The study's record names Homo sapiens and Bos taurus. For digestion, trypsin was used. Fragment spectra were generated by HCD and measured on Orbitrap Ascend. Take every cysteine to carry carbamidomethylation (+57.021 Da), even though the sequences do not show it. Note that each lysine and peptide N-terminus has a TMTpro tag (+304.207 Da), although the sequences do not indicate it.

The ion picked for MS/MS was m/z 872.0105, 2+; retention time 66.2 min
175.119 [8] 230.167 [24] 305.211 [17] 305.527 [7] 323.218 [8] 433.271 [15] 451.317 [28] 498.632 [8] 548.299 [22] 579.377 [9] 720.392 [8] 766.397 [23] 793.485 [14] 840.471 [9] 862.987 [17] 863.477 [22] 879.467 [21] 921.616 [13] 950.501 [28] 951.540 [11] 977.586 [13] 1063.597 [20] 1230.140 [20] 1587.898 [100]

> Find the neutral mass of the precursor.
1742.006 Da [(m/z − 1.00728) × 2].

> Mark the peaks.
- 451.32: y1+ +K
- 579.38: y2+ +Q
- 433.27: b1+ +Q
- 548.30: b2+ +D
- 766.40: b4+ +AF
- 879.47: b5+ +L
- 1063.60: b7+ +AL
- 305.21: whole tag

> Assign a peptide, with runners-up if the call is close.
QDAFLALTQK
Probability correct: 0.99
Runners-up: none

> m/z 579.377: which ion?
The ion y2+ gives the peak at m/z 579.377; it corresponds to the last 2 residues (QK), charge 1+.

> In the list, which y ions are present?
y1 and y2.

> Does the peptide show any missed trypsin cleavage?
There are none.